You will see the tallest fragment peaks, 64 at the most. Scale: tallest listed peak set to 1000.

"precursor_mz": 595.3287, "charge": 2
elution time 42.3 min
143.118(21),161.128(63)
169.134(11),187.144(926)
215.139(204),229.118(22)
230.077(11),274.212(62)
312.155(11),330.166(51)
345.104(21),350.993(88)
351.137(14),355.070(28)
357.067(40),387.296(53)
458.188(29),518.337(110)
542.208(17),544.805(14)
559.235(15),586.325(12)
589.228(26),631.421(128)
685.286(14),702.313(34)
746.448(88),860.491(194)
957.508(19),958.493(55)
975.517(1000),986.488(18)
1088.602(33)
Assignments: nothing assigned
Top candidate: not identified
Measured neutral mass: 1188.643 Da

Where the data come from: Cleavage enzyme: trypsin. Fragmentation by HCD; spectra measured on Orbitrap Fusion Lumos.